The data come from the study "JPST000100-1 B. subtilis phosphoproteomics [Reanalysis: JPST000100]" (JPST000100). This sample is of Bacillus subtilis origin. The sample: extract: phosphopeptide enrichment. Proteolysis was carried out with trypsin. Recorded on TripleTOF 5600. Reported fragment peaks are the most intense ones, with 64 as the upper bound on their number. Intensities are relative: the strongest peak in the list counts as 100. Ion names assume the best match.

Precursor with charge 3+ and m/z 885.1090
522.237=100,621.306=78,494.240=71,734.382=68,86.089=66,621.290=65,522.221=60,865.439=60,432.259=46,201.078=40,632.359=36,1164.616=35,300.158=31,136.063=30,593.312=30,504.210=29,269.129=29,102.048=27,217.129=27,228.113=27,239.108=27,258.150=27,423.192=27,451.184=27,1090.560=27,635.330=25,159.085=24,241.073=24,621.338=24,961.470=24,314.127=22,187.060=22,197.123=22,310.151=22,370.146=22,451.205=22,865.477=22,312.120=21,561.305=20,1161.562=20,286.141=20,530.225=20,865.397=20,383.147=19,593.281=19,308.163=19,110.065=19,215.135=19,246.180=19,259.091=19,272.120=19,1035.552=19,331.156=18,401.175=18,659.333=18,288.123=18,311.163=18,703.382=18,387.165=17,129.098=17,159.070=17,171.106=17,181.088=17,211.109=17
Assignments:
| m/z | ion |
|---|---|
| 246.180 | y2 |
| 286.141 | a3 |
| 300.158 | int IGE |
| 308.163 | y5-17^2 |
| 310.151 | int THA |
| 432.259 | y3 |
| 451.205 | b4 |
| 494.240 | a5 |
| 504.210 | b5-18 |
| 522.237 | b5 |
| 561.305 | y4 |
| 593.312 | a6 |
| 621.306 | b6 |
| 703.382 | y6 |
| 734.382 | b7 |
| 865.439 | b8 |
| 961.470 | y8 |
| 1035.552 | b10 |
| 1161.562 | y10 |
Best candidate: PDTHAVIMIGEIGGTAEEEAAEWVK - 0.90
Mods: none | Elemental formula: C116H181N29O40S | Calculated monoisotopic mass: 2652.2741 Da | Precursor error: +11.7 ppm | Share of listed intensity explained: 38% | Cleavages seen: 12 of 24 | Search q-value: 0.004 | Residues the ladder does not order: P1-H4, I9-G10, E11-T15, A16-E17, V24-K25